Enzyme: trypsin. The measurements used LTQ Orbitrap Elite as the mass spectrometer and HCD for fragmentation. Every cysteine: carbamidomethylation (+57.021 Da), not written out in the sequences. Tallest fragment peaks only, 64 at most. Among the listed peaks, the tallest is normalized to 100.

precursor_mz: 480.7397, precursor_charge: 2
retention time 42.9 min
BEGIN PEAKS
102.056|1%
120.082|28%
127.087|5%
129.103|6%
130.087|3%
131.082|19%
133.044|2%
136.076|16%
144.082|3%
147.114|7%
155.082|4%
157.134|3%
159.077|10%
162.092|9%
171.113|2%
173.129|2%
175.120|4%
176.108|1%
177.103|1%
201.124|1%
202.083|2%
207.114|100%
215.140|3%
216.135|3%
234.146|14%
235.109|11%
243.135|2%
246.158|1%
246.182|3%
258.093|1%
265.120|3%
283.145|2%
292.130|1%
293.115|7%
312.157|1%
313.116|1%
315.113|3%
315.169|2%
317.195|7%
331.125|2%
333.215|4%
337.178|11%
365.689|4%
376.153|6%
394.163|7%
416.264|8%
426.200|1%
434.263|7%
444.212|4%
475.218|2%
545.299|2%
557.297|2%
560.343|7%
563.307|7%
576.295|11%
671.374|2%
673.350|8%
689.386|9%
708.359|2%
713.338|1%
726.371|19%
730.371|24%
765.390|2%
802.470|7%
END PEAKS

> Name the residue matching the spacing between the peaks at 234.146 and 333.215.
Delta = 99.069; match: valine (V) (residue mass 99.068).

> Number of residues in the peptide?
8 residues long.

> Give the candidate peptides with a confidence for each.
SFYETVSK (confidence 99%)

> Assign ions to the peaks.
102.06 imm E; 120.08 imm F; 129.10 y1-H2O; 130.09 y1-NH3; 136.08 imm Y; 147.11 y1; 173.13 internal TV-CO; 201.12 internal TV; 207.11 a2; 216.14 y2-H2O; 234.15 y2; 235.11 b2; 265.12 internal YE-CO; 293.12 internal YE; 333.22 y3; 376.15 internal YET-H2O; 394.16 internal YET; 434.26 y4; 545.30 y5-H2O; 563.31 y5; 708.36 y6-H2O; 726.37 y6

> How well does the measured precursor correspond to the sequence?
theoretical_mz=480.7373; error=+5.0 ppm.

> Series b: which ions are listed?
b2.

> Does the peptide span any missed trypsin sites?
Missed cleavages: none.